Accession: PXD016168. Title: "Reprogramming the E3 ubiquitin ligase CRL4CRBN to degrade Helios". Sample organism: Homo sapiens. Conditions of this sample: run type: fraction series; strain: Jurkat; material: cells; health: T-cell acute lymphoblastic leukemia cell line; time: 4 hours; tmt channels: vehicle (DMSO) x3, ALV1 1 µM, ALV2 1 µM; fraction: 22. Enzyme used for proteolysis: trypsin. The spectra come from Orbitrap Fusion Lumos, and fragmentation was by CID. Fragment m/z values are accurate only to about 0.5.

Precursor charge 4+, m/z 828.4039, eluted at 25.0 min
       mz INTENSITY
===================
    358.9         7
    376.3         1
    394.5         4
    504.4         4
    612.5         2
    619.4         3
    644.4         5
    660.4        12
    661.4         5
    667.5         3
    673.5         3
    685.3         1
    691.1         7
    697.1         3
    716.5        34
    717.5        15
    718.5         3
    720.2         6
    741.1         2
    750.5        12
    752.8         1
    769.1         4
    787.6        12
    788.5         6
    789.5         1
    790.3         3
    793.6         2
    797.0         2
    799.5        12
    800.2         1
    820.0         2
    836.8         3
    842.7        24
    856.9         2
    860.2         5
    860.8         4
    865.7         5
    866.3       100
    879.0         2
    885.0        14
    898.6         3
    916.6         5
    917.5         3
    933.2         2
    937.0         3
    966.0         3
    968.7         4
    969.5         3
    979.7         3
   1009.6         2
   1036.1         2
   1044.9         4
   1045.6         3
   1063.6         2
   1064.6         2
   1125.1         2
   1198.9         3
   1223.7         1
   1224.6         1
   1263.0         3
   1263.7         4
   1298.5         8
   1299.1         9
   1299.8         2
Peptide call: (tmt)-SVEDVRPHHTDANNQSAC(cam)FEAPDQK(tmt) (0.99)
Calculated monoisotopic mass: 3309.5838 Da | Protein match: Protein PRRC2C (PRRC2C, Q9Y520) | Species: Homo sapiens | Measured neutral mass: 3309.586 Da | Residues the ladder does not order: S1-D4, V5-A17
Peak identities: 716.5 (y4), 717.5 (y4 iso1), 799.5 (y19+++ or b19+++), 660.4 (b4), 787.6 (y5), 358.9 (y4++), 788.5 (y5 iso1), 661.4 (b4 iso1), 916.6 (y6), 504.4 (y2), 394.5 (y5++), 1045.6 (y7-H2O), 917.5 (y6 iso1), 619.4 (y3), 1063.6 (y7), 1064.6 (y7 iso1), 1223.7 (y8), 376.3 (y1)